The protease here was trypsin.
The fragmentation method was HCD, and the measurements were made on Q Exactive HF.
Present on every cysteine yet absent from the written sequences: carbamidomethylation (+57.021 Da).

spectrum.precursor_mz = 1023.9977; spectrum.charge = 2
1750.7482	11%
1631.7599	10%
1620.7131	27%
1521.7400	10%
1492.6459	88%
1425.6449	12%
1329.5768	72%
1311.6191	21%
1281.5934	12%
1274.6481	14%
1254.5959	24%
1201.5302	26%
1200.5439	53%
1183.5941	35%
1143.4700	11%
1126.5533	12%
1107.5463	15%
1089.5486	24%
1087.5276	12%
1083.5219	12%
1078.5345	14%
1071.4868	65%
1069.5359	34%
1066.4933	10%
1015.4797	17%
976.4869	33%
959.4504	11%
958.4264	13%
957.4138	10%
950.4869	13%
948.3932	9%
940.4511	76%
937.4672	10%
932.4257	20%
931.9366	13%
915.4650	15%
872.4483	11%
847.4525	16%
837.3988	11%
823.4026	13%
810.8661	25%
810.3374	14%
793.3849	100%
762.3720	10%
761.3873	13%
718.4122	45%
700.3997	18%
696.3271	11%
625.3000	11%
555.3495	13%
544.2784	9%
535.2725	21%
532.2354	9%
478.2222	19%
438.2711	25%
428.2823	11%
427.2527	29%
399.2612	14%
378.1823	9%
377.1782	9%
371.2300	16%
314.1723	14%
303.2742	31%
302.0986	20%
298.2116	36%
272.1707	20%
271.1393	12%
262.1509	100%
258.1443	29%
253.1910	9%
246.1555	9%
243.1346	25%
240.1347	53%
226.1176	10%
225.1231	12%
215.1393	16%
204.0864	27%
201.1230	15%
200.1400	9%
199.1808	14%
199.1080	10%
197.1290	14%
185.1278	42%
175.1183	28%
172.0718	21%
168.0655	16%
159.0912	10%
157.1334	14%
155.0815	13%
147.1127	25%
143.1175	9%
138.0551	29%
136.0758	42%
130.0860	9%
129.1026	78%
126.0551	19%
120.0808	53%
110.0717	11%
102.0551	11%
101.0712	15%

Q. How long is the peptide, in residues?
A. It contains 17 residues.

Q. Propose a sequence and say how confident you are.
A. LALEKYEEMFPAFTDSR
Confidence in the match: very strong
Could also be: none in contention

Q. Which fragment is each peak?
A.
- 102.06: immonium E
- 120.08: immonium F
- 136.08: immonium Y
- 157.13: a2
- 175.12: y1
- 185.13: b2
- 215.14: internal LE-CO
- 225.12: internal LE-H2O
- 240.13: internal EK-H2O
- 243.13: internal LE
- 258.14: internal EK
- 262.15: y2
- 298.21: b3
- 314.17: internal ALE
- 371.23: internal LEK
- 377.18: y3
- 399.26: a4
- 427.25: b4
- 478.22: y4
- 532.24: internal PAFTD
- 555.35: b5
- 625.30: y5
- 696.33: y6
- 700.40: b6-H2O
- 718.41: b6
- 793.38: y7
- 810.87: y13²⁺
- 847.45: b7
- 931.94: y15²⁺
- 940.45: y8
- 976.49: b8
- 1015.48: parent-NH3²⁺
- 1071.49: y9
- 1089.55: b9-H2O
- 1107.55: b9
- 1200.54: y10
- 1254.60: b10
- 1329.58: y11
- 1492.65: y12
- 1620.71: y13

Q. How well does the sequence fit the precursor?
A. Taking 1023.9957 as the calculated m/z, the error equals +2.0 ppm.

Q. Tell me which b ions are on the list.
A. b2, b3, b4, b5, b6, b7, b8, b9 and b10.

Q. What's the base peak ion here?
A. m/z 793.3849 represents y7, namely the last 7 residues (PAFTDSR), charge 1+.

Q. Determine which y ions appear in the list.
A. y1, y2, y3, y4, y5, y6, y7, y8, y9, y10, y11, y12, y13 and y15.